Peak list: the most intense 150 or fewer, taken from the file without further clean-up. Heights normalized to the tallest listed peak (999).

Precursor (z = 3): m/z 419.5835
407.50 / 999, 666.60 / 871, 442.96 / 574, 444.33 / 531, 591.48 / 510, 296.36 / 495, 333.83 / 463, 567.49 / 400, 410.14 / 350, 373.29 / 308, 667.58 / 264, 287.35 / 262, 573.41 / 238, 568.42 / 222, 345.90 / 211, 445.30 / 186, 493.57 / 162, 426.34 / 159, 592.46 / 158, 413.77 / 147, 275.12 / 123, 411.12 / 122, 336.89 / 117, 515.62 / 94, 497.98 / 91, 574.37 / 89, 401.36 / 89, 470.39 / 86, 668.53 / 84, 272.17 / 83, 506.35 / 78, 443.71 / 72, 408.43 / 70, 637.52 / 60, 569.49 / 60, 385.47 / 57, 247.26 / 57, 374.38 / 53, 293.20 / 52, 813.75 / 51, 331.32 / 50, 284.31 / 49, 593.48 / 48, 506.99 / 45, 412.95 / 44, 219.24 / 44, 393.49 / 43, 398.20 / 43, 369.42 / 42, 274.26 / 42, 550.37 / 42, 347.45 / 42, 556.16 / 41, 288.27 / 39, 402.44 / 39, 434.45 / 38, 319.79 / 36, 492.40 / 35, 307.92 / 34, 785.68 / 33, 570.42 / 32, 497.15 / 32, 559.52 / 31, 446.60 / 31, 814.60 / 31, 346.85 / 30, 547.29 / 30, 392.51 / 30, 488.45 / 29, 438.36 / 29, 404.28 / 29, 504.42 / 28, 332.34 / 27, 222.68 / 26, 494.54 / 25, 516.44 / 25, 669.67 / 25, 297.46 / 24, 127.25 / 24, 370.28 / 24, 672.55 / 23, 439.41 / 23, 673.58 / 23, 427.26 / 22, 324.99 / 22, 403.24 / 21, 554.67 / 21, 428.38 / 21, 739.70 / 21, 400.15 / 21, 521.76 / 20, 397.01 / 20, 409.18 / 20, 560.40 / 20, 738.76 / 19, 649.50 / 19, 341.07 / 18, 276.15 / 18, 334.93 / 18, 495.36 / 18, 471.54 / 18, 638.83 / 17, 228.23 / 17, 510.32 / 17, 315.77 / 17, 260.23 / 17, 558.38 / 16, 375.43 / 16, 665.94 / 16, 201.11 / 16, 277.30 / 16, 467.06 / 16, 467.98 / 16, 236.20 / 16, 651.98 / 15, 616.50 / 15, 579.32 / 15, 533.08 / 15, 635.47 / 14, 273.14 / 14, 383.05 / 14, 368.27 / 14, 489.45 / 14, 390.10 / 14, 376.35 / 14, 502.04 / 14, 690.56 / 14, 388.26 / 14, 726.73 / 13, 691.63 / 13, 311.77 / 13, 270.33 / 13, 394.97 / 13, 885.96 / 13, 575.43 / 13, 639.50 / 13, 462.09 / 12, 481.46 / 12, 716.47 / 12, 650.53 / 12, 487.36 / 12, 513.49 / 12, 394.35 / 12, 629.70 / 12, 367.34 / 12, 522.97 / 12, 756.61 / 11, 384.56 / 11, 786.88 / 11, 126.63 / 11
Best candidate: KVPLEVFATPR 0.99
Calculated monoisotopic mass: 1255.7289 Da | Precursor mass error: -0.1 ppm | Intensity explained: 68% | Neutral mass: 1255.729 Da
Matched peaks:
* 272.17 = y_2
* 284.31 = b_5^2+
* 287.35 = y_5-H2O^2+
* 296.36 = y_5^2+
* 333.83 = b_6^2+
* 336.89 = y_6-H2O^2+
* 345.90 = y_6^2+
* 373.29 = y_3
* 374.38 = y_3 isotope
* 401.36 = y_7-H2O^2+
* 407.50 = b_7^2+
* 410.14 = y_7^2+
* 413.77 = parent-H2O^3+
* 426.34 = y_4-H2O
* 427.26 = y_4-H2O isotope
* 438.36 = b_4
* 442.96 = b_8^2+
* 444.33 = y_4
* 445.30 = y_4 isotope
* 493.57 = b_9^2+
* 515.62 = y_9^2+
* 567.49 = b_5
* 573.41 = y_5-H2O
* 574.37 = y_5-H2O isotope
* 591.48 = y_5
* 592.46 = y_5 isotope
* 666.60 = b_6
* 667.58 = b_6 isotope

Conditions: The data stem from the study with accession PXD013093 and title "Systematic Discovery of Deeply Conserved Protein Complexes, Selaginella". The sample comes from Selaginella moellendorffii. enzyme=trypsin. Acquisition was done on Orbitrap Fusion Lumos. Fragments were measured at unit resolution, so match them within 0.5 m/z.